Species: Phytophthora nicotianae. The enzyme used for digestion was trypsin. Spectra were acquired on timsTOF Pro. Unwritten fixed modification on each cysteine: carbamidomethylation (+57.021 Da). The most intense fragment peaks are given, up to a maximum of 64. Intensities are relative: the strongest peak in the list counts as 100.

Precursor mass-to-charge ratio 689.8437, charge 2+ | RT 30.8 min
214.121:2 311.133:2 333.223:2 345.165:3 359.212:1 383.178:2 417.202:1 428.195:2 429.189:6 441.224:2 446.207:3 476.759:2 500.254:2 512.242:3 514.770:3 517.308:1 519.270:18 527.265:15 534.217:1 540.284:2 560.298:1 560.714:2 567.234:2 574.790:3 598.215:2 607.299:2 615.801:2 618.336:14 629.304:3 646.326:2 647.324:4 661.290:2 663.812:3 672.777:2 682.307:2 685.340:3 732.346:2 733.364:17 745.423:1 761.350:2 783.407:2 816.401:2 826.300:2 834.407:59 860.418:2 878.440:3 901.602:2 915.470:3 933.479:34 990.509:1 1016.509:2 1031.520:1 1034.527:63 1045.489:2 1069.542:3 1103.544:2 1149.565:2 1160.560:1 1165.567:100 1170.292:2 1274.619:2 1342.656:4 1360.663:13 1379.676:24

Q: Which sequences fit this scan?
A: NVMTVTDVWTGR
Confidence: confident, 99%

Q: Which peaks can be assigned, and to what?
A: 214.121 b2; 428.195 b4-H2O; 446.207 b4; 519.270 y4; 527.265 b5-H2O; 618.336 y5; 646.326 b6; 733.364 y6; 761.350 b7; 816.401 y7-H2O; 834.407 y7; 860.418 b8; 915.470 y8-H2O; 933.479 y8; 1016.509 y9-H2O; 1034.527 y9; 1165.567 y10

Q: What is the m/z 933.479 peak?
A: m/z 933.479 = y8; the last 8 residues (VTDVWTGR), charge 1+.

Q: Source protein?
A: Cation-transporting P-type ATPase N-terminal domain-containing protein (L917_19802, W2K3C8), residues 392 to 403; the same sequence is also encoded elsewhere (other genes: 2).

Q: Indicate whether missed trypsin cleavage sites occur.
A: Count: 0.